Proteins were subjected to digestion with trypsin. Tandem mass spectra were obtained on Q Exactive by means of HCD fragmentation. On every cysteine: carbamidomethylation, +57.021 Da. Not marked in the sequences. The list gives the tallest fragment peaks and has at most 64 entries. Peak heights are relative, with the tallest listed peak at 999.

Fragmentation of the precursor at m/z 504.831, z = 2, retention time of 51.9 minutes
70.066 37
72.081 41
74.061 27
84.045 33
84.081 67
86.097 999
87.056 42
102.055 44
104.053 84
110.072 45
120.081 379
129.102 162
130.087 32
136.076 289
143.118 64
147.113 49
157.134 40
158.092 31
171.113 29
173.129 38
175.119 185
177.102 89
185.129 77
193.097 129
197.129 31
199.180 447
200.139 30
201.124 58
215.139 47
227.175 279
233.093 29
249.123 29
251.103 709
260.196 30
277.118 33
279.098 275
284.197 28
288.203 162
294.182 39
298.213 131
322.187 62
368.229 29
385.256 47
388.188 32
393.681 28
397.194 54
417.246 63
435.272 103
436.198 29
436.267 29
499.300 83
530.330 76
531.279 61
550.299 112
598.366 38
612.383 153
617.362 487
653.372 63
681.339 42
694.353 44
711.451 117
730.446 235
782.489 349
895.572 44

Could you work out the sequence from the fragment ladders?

Precursor neutral mass is 1007.647 Da (m/z 504.831, charge state 2+).

y series read C-terminus first; origin at water plus a proton (19.018):
y1 175.119: +156.101 = R
y2 288.203: +113.084 = L/I
y3 385.256: +97.053 = P
y4 499.300: +114.044 = N
y5 612.383: +113.083 = L/I
y6 711.451: +99.068 = V
y7 782.489: +71.038 = A
y8 895.572: +113.083 = L/I
From the final y ion to the whole peptide (MH+): 113.08 = L/I

The b series goes from the N-terminus, and its starting value is a proton (1.007):
b2 227.175: +226.168 = perhaps L/I + L/I
b3 298.213: +71.038 = A

The assignment is ILAVLNPLR, and calculation gives its mass as 1007.649 Da. Caveat: nothing in these steps tells L from I.

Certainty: very strong, 99%
Ions assigned: 70.066 is imm P; 72.081 is imm V; 86.097 is imm L/I; 87.056 is imm N; 143.118 is int AV-28; 157.134 is int LA-28; 158.092 is y1-17; 171.113 is int AV; 175.119 is y1; 185.129 is int LA; 199.180 is a2; 227.175 is b2; 284.197 is int LAV; 288.203 is y2; 298.213 is b3; 368.229 is y3-17; 385.256 is y3; 499.300 is y4; 612.383 is y5; 711.451 is y6; 782.489 is y7; 895.572 is y8
Probable co-eluting peptide: DYISLELR, 2+, precursor 504.77. Ions: 279.098 is b2; 417.246 is y3; 530.330 is y4; 617.362 is y5; 730.446 is y6